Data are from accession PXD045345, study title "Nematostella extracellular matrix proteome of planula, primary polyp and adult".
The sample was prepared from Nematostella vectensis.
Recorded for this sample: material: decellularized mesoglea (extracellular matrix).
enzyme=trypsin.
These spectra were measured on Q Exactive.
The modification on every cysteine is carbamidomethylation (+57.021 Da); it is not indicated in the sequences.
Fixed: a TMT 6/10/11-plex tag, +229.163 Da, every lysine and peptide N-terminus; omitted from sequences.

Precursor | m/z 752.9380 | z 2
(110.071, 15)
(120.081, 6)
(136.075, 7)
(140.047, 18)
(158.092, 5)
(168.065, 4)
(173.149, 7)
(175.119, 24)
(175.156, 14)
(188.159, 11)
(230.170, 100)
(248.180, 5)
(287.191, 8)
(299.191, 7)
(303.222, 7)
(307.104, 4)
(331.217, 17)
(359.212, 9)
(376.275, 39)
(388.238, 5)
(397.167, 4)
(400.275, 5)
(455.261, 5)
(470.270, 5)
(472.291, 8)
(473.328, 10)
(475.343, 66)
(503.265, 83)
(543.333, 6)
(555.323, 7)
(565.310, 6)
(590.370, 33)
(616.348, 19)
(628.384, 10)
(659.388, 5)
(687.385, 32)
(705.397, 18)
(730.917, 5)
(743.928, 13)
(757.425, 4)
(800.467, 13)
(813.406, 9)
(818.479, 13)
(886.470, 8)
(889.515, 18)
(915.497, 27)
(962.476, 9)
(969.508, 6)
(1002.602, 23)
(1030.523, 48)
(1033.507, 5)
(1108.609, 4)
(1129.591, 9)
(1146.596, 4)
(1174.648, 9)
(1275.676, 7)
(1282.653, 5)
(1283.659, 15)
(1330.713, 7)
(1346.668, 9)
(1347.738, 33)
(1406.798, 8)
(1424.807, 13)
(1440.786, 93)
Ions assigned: 376.275 y1 | 475.343 y2 | 590.370 y3 | 705.397 y4 | 818.479 y5 | 889.515 y6 | 1002.602 y7 | 1174.648 y9 | 331.217 b1 | 388.238 b2 | 503.265 b3 | 616.348 b4 | 687.385 b5 | 800.467 b6 | 915.497 b7 | 1030.523 b8 | 1129.591 b9 | 303.222 a1 | 659.388 a5 | 743.928 precursor-18^2+ | 230.170 whole tag
ID: TGDIAIDDVK (near certain)
PTMs: only the fixed ones
Theoretical neutral mass: 1503.8550 Da
Share of listed intensity explained: 57%
Cleavages seen: 9 of 9
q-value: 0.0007
Protein: Uncharacterized protein (NEMVEDRAFT_v1g198667, A7RL30)
Residues: 3297-3306
Peptide ends: one end was not made by the enzyme